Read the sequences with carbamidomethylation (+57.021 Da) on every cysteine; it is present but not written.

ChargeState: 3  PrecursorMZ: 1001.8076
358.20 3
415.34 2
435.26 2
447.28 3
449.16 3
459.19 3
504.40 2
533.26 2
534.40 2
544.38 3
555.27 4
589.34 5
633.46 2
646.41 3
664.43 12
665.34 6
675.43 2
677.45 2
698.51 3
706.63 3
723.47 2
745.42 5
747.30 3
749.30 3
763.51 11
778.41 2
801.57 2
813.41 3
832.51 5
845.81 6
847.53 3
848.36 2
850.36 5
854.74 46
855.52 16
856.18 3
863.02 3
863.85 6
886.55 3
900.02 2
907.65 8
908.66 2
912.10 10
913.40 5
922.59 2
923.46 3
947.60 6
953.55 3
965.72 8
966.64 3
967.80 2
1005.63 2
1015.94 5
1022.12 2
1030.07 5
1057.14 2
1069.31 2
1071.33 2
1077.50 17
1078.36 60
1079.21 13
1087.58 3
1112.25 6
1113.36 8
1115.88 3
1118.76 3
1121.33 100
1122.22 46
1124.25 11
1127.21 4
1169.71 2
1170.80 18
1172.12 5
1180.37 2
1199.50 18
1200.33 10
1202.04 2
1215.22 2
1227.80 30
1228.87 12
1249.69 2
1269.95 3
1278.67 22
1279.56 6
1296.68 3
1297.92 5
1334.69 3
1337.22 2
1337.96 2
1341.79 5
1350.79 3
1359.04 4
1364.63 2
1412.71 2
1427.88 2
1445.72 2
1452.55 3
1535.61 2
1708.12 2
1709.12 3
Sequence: [Formyl]-FLCTGGVSPYADPNTCRGDSGGPLIVHK [0.90]
Calculated mass: 3002.4015 Da
Intensity explained: 43%
Source protein: Complement factor B (CFB, P00751)
Position in protein: 680-707
Measured neutral mass: 3002.401 Da
Peak labels: 449.16: b3 | 589.34: b5-H2O | 646.41: b6-H2O | 664.43: b6 | 665.34: b6 iso1 | 706.63: y6 | 763.51: y7 or b7 | 832.51: b8-H2O | 850.36: b8 | 854.74: y16++ | 907.65: y9 | 908.66: y9 iso1 | 912.10: y17++ | 1005.63: y10-NH3 | 1077.50: y20++ | 1121.33: y21++ or b21++ | 1170.80: y22++ | 1199.50: y23++ | 1227.80: y24++ | 1296.68: b12

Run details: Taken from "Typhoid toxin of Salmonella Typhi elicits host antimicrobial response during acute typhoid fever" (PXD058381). Species sampled: Homo sapiens. The proteins had been digested by trypsin. Acquisition: CID on LTQ Orbitrap Elite. The fragment scans are low resolution (about ±0.5 m/z).